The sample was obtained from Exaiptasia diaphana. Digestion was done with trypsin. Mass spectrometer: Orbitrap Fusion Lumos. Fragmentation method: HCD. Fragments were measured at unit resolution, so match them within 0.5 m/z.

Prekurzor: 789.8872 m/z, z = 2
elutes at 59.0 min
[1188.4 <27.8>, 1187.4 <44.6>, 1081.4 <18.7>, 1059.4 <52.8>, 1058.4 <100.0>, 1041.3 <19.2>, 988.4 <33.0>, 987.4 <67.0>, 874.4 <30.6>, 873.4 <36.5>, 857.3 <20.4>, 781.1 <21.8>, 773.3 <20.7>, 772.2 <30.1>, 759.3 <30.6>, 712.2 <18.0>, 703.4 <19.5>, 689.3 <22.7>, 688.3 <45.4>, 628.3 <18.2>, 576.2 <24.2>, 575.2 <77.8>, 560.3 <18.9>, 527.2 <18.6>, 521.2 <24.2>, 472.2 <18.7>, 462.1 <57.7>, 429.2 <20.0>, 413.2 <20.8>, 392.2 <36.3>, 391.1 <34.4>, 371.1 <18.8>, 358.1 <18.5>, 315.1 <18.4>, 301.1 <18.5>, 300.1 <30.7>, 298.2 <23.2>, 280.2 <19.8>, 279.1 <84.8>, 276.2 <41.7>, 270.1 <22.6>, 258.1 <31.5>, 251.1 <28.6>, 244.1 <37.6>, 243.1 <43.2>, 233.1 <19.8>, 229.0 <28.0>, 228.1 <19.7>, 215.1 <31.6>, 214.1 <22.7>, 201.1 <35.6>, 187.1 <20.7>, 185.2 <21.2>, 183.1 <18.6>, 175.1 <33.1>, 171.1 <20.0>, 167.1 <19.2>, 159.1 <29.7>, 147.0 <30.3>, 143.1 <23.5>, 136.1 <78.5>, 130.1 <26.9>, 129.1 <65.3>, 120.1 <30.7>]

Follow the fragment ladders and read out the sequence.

The uncharged mass of the precursor at m/z 789.8872 (2+) is 1577.760 Da.

y series | from C-terminus | start H2O + H+ (19.018):
y1 147.0: +128.0 = K/Q
y2 276.2: +129.2 = E
y3 391.1: +114.9 = D
y4 462.1: +71.0 = A
y5 575.2: +113.1 = L/I
y6 688.3: +113.1 = L/I
y7 759.3: +71.0 = A
y8 873.4: +114.1 = N
y9 987.4: +114.0 = N
y10 1058.4: +71.0 = A
y11 1187.4: +129.0 = E
From the last y ion to the intact peptide (MH+): 391.4 = residues not identified by this step

Series: b; read from: N-terminus; start: a proton (1.007):
b2 279.1: +278.1 = a gap (could be D + Y, or F + M, or M + M(+15.99), in either order)
b3 392.2: +113.1 = L/I
b4 521.2: +129.0 = E

Result: (278.1 Da)LEANNALLADE(K/Q), incomplete where a mass is shown. L = Leu or Ile.

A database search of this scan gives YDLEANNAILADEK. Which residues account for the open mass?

278.1 = YD (calculated 278.090)
Calculated mass 1577.757 Da; observed 1577.760 Da.

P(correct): 0.99
Fragment assignments: y10 (1058.4) | b2 (279.1) | y5 (575.2) | y9 (987.4) | y1-H2O (129.1) | y4 (462.1) | y10 iso1 (1059.4) | y6 (688.3) | y11 (1187.4) | y2 (276.2) | y8 (873.4) | b3 (392.2) | y3 (391.1) | y9 iso1 (988.4) | y7 (759.3) | y1 (147.0) | a2 (251.1) | b4 (521.2) | y5 iso1 (576.2) | y7-H2O²⁺ (371.1)